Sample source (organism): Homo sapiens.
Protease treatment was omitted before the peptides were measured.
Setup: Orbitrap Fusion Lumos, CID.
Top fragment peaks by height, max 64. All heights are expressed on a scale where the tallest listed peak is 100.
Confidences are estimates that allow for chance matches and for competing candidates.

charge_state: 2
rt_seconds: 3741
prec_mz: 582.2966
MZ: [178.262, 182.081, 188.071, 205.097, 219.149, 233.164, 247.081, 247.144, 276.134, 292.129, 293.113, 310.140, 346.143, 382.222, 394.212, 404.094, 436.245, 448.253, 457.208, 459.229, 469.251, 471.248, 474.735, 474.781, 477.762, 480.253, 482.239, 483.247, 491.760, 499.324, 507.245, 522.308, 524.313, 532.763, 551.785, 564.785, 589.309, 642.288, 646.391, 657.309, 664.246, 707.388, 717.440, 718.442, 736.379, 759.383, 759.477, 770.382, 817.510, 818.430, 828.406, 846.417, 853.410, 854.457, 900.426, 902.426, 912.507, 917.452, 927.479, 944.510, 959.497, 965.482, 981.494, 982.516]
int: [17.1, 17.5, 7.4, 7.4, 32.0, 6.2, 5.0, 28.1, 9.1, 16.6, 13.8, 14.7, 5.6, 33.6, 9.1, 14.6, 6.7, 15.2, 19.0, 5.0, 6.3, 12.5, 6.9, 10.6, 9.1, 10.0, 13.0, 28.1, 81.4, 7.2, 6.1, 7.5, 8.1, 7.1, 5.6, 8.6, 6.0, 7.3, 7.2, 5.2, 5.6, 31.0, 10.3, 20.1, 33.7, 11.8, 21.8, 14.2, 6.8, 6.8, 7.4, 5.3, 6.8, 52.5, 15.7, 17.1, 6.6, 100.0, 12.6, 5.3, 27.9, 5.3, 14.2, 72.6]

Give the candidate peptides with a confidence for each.
VFFKNAFQY
Match confidence: secure
Competing matches: none close

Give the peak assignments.
182.081 = y1, 310.140 = y2, 457.208 = y3, 642.288 = y5, 770.382 = y6, 917.452 = y7, 459.229 = y7(2+), 532.763 = y8(2+), 247.144 = b2, 394.212 = b3, 522.308 = b4, 707.388 = b6, 854.457 = b7, 982.516 = b8, 491.760 = b8(2+), 292.129 = y2-18, 293.113 = y2-17, 900.426 = y7-17, 965.482 = b8-17, 483.247 = b8-17(2+), 219.149 = a2, 276.134 = int(FQ)

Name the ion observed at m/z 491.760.
What appears at m/z 491.760 is b8(2+), namely the first 8 residues (VFFKNAFQ), charge 2+.

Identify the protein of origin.
Integrator complex subunit 10 (INTS10, Q9NVR2), residues 317 to 325.

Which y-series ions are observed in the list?
y1, y2, y3, y5, y6, y7 and y8.

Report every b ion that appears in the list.
b2, b3, b4, b6, b7 and b8.